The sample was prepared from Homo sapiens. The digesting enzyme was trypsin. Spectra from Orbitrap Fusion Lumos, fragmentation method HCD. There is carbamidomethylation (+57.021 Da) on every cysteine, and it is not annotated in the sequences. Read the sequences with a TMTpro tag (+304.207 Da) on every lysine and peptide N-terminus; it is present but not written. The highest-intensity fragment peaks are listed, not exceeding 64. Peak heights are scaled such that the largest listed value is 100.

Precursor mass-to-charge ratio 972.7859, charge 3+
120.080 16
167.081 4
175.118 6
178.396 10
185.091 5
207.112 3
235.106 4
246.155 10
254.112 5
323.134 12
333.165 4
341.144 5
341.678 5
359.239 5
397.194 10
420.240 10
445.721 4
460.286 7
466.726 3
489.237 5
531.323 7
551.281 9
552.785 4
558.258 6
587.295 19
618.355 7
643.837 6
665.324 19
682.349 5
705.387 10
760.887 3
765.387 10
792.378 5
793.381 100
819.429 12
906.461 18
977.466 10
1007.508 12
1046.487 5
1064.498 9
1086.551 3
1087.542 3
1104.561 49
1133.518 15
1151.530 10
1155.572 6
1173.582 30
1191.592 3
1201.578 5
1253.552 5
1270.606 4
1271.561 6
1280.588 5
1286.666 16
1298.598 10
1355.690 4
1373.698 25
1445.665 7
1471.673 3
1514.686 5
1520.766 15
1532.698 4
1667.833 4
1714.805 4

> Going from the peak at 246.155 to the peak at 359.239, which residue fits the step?
Spacing 113.084 -> leucine or isoleucine (L/I), residue mass 113.084.

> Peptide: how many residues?
Its length is 24 residues.

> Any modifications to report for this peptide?
Yes, it is modified: phosphorylation on S13.

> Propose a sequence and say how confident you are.
DMNQPSSSFFSIS(ph)PTSNSSATIAR
ID confidence: 99%

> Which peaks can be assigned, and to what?
imm. F = 120.080; internal PS-H2O = 167.081; y1 = 175.118; internal PS = 185.091; internal SF-CO = 207.112; internal SF = 235.106; y2 = 246.155; y3 = 359.239; b1 = 420.240; y4 = 460.286; y5 = 531.323; b2 = 551.281; y11++ = 552.785; y12-H3PO4++ = 587.295; y6 = 618.355; y13-H3PO4++ = 643.837; b3 = 665.324; y7 = 705.387; y15-H3PO4++ = 760.887; a4 = 765.387; b4 = 793.381; y8 = 819.429; y9 = 906.461; b6 = 977.466; y10 = 1007.508; b7-H2O = 1046.487; b7 = 1064.498; y11-H2O = 1086.551; y11-NH3 = 1087.542; y11 = 1104.561; b8-H2O = 1133.518; b8 = 1151.530; y12-H3PO4 = 1173.582; y12-H2O = 1253.552; a9 = 1270.606; y12 = 1271.561; b9-H2O = 1280.588; y13-H3PO4 = 1286.666; b9 = 1298.598; y14-H3PO4 = 1373.698; b10 = 1445.665; y14 = 1471.673; b11-H2O = 1514.686; y15-H3PO4 = 1520.766; b11 = 1532.698; y16-H3PO4 = 1667.833; b13-H3PO4 = 1714.805